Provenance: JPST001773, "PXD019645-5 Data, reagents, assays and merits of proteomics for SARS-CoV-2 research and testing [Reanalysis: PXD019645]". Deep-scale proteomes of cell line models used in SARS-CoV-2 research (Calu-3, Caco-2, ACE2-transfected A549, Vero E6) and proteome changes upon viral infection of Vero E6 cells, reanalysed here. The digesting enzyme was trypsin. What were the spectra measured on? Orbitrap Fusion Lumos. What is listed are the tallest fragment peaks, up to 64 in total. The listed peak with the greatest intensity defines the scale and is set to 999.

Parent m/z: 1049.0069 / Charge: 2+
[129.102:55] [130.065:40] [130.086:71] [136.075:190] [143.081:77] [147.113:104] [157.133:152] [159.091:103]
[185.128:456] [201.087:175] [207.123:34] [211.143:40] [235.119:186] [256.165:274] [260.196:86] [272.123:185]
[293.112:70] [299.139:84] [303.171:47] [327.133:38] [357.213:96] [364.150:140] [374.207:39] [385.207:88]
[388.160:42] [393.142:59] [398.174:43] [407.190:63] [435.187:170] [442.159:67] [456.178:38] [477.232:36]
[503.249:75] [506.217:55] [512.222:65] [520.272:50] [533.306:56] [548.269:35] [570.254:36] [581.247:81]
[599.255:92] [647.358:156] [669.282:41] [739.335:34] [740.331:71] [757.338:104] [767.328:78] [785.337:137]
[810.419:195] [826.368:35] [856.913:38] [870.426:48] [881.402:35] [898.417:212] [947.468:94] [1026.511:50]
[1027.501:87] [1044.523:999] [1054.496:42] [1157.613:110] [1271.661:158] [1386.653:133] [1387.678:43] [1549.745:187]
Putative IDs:
1) IAAEYYDNLPHYNSWIK (high, 99%)
Modified residues: none; Theoretical neutral mass: 2096.0003 Da; Mass error: -0.5 ppm; Explained intensity: 82%; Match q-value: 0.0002; Observed mass: 2095.999 Da; Residues the ladder does not order: I1-A2, S14-W15
Identified fragments: y(1) +K 147.113, y(2) +I 260.196, y(4) +SW 533.306, y(5) +N 647.358, y(6) +Y 810.419, y(7) +H 947.468, y(8) +P 1044.523, y(9) +L 1157.613, y(10) +N 1271.661, y(11) +D 1386.653, y(12) +Y 1549.745, y(13)++ +Y 856.913, b(2) +IA 185.128, b(3) +A 256.165, b(4) +E 385.207, b(5) +Y 548.269, b(7) +YD 826.368, y(1)-H2O 129.102, y(1)-NH3 130.086, y(8)-H2O 1026.511, y(8)-NH3 1027.501, a(2) 157.133, a(4) 357.213, a(5) 520.272, int AA 143.081, int AE 201.087, int PH-CO 207.123, int LP 211.143, int PH 235.119, int AAE 272.123, int EY 293.112, int YY-CO 299.139, int YY 327.133, int AEY 364.150, int NSW 388.160, int YDN 393.142, int AAEY 435.187, int YYD 442.159, int EYY 456.178, int PHYN 512.222, int PHYNS 599.255, int PHYNSW 785.337, Y immonium 136.075, W immonium 159.091